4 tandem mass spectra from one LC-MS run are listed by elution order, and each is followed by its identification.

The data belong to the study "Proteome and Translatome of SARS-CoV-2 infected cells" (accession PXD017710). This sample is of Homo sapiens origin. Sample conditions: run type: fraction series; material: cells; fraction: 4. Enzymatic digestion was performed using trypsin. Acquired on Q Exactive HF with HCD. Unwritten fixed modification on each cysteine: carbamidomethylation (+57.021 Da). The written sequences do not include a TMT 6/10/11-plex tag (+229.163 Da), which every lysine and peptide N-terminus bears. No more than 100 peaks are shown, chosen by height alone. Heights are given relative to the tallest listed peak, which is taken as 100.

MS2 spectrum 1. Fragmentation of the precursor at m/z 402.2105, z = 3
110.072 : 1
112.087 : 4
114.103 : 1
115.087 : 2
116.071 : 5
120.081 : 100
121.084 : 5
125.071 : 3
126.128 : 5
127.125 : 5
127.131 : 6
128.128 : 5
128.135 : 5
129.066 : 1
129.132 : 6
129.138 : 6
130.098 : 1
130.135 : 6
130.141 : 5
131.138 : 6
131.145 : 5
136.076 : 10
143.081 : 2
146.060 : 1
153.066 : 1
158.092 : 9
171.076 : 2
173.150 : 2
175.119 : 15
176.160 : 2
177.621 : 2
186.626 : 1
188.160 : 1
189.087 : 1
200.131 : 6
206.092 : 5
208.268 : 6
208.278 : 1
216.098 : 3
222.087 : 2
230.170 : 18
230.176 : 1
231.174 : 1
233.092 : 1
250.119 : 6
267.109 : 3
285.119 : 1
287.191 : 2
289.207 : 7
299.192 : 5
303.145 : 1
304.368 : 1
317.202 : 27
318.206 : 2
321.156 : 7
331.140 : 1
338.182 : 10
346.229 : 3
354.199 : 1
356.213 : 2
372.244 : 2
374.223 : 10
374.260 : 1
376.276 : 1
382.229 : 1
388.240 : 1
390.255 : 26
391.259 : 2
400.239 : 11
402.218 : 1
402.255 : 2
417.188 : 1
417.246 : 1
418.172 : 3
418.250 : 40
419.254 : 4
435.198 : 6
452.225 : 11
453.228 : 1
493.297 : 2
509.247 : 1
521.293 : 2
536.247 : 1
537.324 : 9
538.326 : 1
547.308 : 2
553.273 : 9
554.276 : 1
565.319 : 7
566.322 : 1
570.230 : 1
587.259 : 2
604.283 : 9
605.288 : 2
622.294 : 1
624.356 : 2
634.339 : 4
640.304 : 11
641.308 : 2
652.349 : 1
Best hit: STFSTNYR
Probability: 0.99
Assigned peaks: 112.09: immonium R-NH3; 120.08: immonium F; 121.08: immonium F 13C; 126.13: reporter; 127.13: reporter; 127.13: reporter; 128.13: reporter; 128.14: reporter; 129.13: reporter; 129.14: reporter; 130.14: reporter; 130.14: reporter; 131.14: reporter; 131.15: reporter; 136.08: immonium Y; 158.09: y1-NH3; 171.08: int ST-H2O; 175.12: y1; 189.09: int ST; 216.10: int TN; 230.17: whole tag; 231.17: whole tag 13C; 289.21: a1; 317.20: b1; 318.21: b1 13C; 321.16: y2-NH3; 338.18: y2; 390.26: a2; 391.26: a2 13C; 400.24: b2-H2O; 418.25: b2; 419.25: b2 13C; 435.20: y3-NH3; 452.23: y3; 453.23: y3 13C; 536.25: y4-NH3; 537.32: a3; 538.33: a3 13C; 547.31: b3-H2O; 553.27: y4; 554.28: y4 13C; 565.32: b3; 566.32: b3 13C; 622.29: y5-H2O; 624.36: a4; 634.34: b4-H2O; 640.30: y5; 641.31: y5 13C; 652.35: b4

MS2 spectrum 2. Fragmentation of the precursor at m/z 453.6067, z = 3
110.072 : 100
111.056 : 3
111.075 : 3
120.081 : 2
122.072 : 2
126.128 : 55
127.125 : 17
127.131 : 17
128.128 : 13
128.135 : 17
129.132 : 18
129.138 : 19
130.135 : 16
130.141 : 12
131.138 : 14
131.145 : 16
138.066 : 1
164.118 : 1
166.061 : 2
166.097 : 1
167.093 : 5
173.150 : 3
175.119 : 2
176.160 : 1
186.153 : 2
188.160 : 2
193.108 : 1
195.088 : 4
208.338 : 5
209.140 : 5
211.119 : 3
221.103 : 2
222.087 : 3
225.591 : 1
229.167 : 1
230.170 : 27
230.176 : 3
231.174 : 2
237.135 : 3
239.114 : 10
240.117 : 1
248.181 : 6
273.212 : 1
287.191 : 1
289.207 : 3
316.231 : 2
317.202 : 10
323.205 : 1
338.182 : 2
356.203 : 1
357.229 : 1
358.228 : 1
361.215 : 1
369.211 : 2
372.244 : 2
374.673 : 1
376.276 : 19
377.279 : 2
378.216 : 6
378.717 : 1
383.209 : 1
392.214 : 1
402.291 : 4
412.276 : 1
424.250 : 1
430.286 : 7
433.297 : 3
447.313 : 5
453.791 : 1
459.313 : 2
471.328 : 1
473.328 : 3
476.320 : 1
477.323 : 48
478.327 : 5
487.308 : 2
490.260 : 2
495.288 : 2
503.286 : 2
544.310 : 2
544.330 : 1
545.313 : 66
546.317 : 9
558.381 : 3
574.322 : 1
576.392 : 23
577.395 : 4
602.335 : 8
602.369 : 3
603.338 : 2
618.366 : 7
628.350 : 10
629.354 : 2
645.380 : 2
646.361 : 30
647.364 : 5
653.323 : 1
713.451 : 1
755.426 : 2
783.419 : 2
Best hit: SLDTHVTK
Probability: 0.99
Assigned peaks: 110.07: immonium H; 111.08: immonium H 13C; 126.13: reporter; 127.13: reporter; 127.13: reporter; 128.13: reporter; 128.14: reporter; 129.13: reporter; 129.14: reporter; 130.14: reporter; 130.14: reporter; 131.14: reporter; 131.15: reporter; 209.14: int HV-CO; 211.12: int TH-CO; 221.10: int TH-H2O; 230.17: whole tag; 231.17: whole tag 13C; 237.14: int HV; 239.11: int TH; 240.12: int TH 13C; 289.21: a1; 317.20: b1; 338.18: int THV; 357.23: y4²⁺; 376.28: y1; 377.28: y1 13C; 383.21: b5-H2O²⁺; 392.21: b5²⁺; 402.29: a2; 412.28: b2-H2O; 430.29: b2; 459.31: y2-H2O; 477.32: y2; 478.33: y2 13C; 545.31: b3; 546.32: b3 13C; 558.38: y3-H2O; 576.39: y3; 577.40: y3 13C; 618.37: a4; 628.35: b4-H2O; 629.35: b4-H2O 13C; 646.36: b4; 647.36: b4 13C; 713.45: y4; 755.43: a5; 783.42: b5

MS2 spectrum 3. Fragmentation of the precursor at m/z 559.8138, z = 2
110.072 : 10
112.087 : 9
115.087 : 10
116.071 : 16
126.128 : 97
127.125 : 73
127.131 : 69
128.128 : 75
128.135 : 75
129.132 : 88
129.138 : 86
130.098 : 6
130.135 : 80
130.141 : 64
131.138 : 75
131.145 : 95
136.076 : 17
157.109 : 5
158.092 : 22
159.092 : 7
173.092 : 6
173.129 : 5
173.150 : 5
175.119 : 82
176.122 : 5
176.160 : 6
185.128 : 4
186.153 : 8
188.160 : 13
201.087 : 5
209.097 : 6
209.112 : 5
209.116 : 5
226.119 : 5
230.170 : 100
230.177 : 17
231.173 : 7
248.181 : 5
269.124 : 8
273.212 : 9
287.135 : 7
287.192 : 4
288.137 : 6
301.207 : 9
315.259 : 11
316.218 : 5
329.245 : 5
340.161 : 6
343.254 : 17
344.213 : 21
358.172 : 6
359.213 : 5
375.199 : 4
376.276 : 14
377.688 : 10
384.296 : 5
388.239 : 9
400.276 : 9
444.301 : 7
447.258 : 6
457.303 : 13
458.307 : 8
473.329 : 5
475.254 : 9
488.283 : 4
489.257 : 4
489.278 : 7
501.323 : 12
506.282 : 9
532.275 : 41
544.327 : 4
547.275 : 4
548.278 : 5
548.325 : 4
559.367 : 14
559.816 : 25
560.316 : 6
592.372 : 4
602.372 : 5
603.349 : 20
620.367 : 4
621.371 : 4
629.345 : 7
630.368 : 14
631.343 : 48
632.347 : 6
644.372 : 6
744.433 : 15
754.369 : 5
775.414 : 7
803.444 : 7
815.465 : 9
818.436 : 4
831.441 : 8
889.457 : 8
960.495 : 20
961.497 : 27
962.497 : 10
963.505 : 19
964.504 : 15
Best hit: NMGVIAER
Probability: 0.99
Assigned peaks: 112.09: immonium R-NH3; 126.13: reporter; 127.13: reporter; 127.13: reporter; 128.13: reporter; 128.14: reporter; 129.13: reporter; 129.14: reporter; 130.14: reporter; 130.14: reporter; 131.14: reporter; 131.15: reporter; 157.11: y1-H2O; 158.09: y1-NH3; 175.12: y1; 176.12: y1 13C; 230.17: whole tag; 231.17: whole tag 13C; 287.14: y2-NH3; 288.14: int MGV; 316.22: a1; 344.21: b1; 358.17: y3-NH3; 375.20: y3; 447.26: a2; 475.25: b2; 488.28: y4; 532.28: b3; 559.82: precursor²⁺; 560.32: precursor²⁺ 13C; 603.35: a4; 631.34: b4; 632.35: b4 13C; 644.37: y6; 744.43: b5; 775.41: y7; 815.47: b6
Likely co-fragmented peptide: ASLENSLR (2+), giving 388.24: b2; 489.28: y4; 501.32: b3; 630.37: b4; 818.44: y7; 831.44: b6

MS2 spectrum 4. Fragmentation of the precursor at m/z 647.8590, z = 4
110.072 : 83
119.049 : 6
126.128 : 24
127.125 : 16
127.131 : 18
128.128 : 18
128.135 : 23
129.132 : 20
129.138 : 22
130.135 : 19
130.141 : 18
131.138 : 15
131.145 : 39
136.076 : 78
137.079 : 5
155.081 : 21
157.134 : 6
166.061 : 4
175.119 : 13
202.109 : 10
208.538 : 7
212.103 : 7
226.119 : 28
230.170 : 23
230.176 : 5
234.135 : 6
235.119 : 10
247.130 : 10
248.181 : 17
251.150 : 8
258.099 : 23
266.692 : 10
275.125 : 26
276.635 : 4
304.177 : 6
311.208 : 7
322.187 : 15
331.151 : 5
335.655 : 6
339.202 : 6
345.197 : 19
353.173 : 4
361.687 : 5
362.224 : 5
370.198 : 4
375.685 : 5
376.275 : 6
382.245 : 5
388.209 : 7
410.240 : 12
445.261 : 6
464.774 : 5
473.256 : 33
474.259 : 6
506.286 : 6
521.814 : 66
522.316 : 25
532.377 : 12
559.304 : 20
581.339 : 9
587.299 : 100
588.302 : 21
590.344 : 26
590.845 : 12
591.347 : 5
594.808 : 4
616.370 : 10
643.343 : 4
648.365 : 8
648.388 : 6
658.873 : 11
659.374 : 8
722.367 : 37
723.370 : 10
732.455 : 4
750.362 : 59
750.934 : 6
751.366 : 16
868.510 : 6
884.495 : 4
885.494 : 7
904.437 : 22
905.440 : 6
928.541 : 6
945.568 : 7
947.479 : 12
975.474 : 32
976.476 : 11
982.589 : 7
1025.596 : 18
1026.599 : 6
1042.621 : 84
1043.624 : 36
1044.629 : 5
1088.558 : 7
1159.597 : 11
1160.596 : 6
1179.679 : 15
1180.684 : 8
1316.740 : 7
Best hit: DQNYPGAIAIHHPNVAEKR
Probability: 0.99
Assigned peaks: 110.07: immonium H; 126.13: reporter; 127.13: reporter; 127.13: reporter; 128.13: reporter; 128.14: reporter; 129.13: reporter; 129.14: reporter; 130.14: reporter; 130.14: reporter; 131.14: reporter; 131.15: reporter; 136.08: immonium Y; 137.08: immonium Y 13C; 155.08: int PG; 175.12: y1; 212.10: int PN; 226.12: int PGA; 230.17: whole tag; 235.12: int HP; 247.13: int HH-CO; 251.15: int IH; 266.69: y2²⁺; 275.13: int HH; 322.19: int AIH; 339.20: int PGAI; 345.20: b1; 388.21: int IHH; 410.24: int PGAIA; 445.26: a2; 464.77: y6-NH3²⁺; 473.26: b2; 474.26: b2 13C; 521.81: y7²⁺; 522.32: y7²⁺ 13C; 532.38: y2; 559.30: a3; 581.34: y14³⁺; 587.30: b3; 588.30: b3 13C; 590.34: y8²⁺; 590.85: y8²⁺ 13C; 591.35: y8²⁺ 13C2; 643.34: b16³⁺; 658.87: y9²⁺; 659.37: y9²⁺ 13C; 722.37: a4; 723.37: a4 13C; 732.46: y4; 750.36: b4; 750.93: y11²⁺; 751.37: b4 13C; 868.51: int PNVAEK; 904.44: b6; 905.44: b6 13C; 928.54: y6-NH3; 945.57: y6; 947.48: a7; 975.47: b7; 976.48: b7 13C; 1025.60: y7-NH3; 1026.60: y7-NH3 13C; 1042.62: y7; 1043.62: y7 13C; 1044.63: y7 13C2; 1088.56: b8; 1159.60: b9; 1160.60: b9 13C; 1179.68: y8; 1180.68: y8 13C; 1316.74: y9